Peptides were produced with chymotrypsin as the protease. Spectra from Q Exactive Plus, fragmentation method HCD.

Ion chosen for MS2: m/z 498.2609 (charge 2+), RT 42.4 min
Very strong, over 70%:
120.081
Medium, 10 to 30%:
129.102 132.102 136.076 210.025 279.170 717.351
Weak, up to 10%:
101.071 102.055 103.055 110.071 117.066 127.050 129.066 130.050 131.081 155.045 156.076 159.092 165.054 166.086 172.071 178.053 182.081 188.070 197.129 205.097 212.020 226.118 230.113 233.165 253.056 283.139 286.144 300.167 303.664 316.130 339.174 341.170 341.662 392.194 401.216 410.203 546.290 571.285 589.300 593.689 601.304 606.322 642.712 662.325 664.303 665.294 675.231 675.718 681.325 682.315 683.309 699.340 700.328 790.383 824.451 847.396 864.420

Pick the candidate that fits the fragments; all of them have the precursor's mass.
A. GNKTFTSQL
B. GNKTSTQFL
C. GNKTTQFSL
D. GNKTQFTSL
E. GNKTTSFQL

Answer: B
b and y ions matched in the spectrum: 6 for A, 9 for B, 6 for C, 6 for D and 7 for E.

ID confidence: 0.99
Ions assigned: 132.102: y1, 279.170: y2, 824.451: y7, 172.071: b2, 300.167: b3, 401.216: b4, 589.300: b6, 717.351: b7, 864.420: b8, 155.045: b2-NH3, 283.139: b3-NH3, 571.285: b6-H2O, 286.144: b6-H2O++, 699.340: b7-H2O, 700.328: b7-NH3, 847.396: b8-NH3, 230.113: internal-TQ, 101.071: imm(Q), 120.081: imm(F)